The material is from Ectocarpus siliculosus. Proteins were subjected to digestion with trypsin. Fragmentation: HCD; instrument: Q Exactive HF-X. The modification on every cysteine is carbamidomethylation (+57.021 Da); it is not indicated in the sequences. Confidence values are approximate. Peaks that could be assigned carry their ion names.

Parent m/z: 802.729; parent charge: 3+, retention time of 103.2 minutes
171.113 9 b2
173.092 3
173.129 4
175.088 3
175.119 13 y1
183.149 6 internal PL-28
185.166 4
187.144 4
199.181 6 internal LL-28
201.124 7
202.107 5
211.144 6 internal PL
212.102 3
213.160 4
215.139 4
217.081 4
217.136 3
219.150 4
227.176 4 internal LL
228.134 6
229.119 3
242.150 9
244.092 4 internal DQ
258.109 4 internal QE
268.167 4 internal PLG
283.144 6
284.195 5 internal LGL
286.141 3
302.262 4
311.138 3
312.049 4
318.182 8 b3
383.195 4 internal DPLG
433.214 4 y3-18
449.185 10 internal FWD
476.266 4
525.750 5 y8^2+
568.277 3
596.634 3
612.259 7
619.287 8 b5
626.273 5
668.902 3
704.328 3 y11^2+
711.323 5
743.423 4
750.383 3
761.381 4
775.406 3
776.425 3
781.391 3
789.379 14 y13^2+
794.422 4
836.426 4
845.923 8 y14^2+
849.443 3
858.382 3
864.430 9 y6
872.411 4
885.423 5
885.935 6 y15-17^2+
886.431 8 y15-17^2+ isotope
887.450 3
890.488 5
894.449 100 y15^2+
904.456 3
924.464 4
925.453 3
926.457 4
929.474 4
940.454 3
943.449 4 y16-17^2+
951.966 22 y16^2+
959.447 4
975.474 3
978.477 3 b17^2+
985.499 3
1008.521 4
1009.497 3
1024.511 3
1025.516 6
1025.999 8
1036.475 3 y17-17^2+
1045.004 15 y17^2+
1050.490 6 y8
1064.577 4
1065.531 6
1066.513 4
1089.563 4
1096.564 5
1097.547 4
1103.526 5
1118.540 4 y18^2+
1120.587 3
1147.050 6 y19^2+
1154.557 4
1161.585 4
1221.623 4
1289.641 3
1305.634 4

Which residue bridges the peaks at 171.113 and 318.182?
It works out to 147.069, which fits phenylalanine (F) (residue mass 147.068).

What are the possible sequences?
- LGFWDPLGLLEDADQERFER	firm, 99%

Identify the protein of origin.
Light harvesting complex protein (LHCP48, D8LNK6), residues 52 to 71; number of other genes with the same peptide: 11.